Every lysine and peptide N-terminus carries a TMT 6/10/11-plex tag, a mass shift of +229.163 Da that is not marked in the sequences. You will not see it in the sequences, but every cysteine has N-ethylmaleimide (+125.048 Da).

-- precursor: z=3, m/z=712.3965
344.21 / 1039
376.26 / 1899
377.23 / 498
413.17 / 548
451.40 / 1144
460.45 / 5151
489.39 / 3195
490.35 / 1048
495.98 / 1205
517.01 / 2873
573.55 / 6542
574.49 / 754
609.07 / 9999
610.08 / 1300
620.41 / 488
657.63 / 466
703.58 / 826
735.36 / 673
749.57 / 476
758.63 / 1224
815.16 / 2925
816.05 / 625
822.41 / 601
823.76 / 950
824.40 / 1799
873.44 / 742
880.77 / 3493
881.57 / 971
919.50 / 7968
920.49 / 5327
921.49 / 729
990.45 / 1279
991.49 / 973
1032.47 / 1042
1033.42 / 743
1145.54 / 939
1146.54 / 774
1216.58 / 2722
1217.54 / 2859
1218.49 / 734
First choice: NPFM[Oxidation]SPLLAPDSMLK (99%)
Mods: oxidation on M4 | Molecular formula: C91[13C]8H161N19[15N]2O26S2 | Theoretical neutral mass: 2134.1572 Da | Share of listed intensity explained: 84% | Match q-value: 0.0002 | From protein: Hormone-sensitive lipase (Lipe, P54310) | Protein positions: 667-681 | Residues the ladder does not order: P2-M4, S5-L7, P10-S12
Assignments: 344.21 (b1) | 376.26 (y1) | 377.23 (y1 isotope) | 413.17 (a2) | 460.45 (y6²⁺ or b6²⁺) | 489.39 (y2) | 490.35 (y2 isotope) | 495.98 (y7²⁺) | 517.01 (b7²⁺) | 573.55 (b8²⁺) | 609.07 (y9²⁺ or b9²⁺) | 620.41 (y3) | 735.36 (b4) | 749.57 (b12-H2O²⁺) | 758.63 (b12²⁺) | 815.16 (b13-H2O²⁺) | 824.40 (b13²⁺) | 880.77 (b14²⁺) | 919.50 (y6) | 920.49 (y6 isotope) | 990.45 (y7) | 991.49 (y7 isotope) | 1032.47 (b7) | 1033.42 (b7 isotope) | 1145.54 (b8) | 1146.54 (b8 isotope) | 1216.58 (b9)

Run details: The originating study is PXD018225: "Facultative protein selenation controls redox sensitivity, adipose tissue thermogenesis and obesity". The sample is from Mus musculus. Proteolytic enzyme: trypsin. Setup: LTQ Orbitrap Velos, CID. Expect fragment mass errors of up to 0.5 m/z.